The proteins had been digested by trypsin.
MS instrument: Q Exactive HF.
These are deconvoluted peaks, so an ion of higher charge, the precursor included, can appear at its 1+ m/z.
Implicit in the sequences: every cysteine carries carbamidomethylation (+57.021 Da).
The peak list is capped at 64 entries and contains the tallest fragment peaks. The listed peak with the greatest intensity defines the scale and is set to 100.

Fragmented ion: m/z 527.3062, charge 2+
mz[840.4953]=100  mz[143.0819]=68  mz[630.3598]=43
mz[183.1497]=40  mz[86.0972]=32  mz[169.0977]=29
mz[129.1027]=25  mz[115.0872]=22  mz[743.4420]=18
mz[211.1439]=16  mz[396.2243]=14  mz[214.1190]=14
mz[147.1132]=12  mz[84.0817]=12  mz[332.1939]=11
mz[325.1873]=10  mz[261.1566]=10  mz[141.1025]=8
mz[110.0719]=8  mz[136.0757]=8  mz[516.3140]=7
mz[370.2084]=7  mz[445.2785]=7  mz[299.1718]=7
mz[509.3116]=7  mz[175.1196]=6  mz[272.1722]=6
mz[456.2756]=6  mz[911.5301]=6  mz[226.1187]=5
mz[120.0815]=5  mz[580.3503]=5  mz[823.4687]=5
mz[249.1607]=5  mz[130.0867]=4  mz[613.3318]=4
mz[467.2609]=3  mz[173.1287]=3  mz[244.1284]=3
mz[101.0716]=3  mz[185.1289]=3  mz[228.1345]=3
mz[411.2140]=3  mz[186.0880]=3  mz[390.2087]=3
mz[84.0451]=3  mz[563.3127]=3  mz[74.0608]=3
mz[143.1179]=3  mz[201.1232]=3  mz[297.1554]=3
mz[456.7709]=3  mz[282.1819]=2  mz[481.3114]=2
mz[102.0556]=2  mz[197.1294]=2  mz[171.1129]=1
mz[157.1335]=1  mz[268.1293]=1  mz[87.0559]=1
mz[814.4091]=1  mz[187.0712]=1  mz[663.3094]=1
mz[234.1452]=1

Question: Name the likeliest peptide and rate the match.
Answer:
1. AAAPINALANK, 99%

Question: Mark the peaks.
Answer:
m/z 147.1132: y1
m/z 261.1566: y2
m/z 332.1939: y3
m/z 445.2785: y4
m/z 516.3140: y5
m/z 630.3598: y6
m/z 743.4420: y7
m/z 840.4953: y8
m/z 911.5301: y9
m/z 143.0819: b2
m/z 214.1190: b3
m/z 129.1027: y1-H2O
m/z 130.0867: y1-NH3
m/z 244.1284: y2-NH3
m/z 613.3318: y6-NH3
m/z 823.4687: y8-NH3
m/z 115.0872: a2
m/z 141.1025: AP-CO internal
m/z 157.1335: AL-CO internal
m/z 169.0977: AP internal
m/z 183.1497: PI-CO internal
m/z 185.1289: AL internal
m/z 186.0880: NA internal
m/z 211.1439: PI internal
m/z 228.1345: IN internal
m/z 282.1819: API internal
m/z 299.1718: INA internal
m/z 325.1873: PIN internal
m/z 370.2084: NALA internal
m/z 396.2243: APIN internal
m/z 509.3116: PINAL internal
m/z 580.3503: PINALA internal
m/z 84.0817: imm. K-NH3
m/z 86.0972: imm. L/I
m/z 87.0559: imm. N

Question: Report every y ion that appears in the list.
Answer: y1, y2, y3, y4, y5, y6, y7, y8 and y9.

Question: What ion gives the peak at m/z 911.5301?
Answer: m/z 911.5301 is identified as y9, representing the last 9 residues (APINALANK), charge 1+.

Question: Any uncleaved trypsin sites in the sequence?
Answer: Zero missed sites.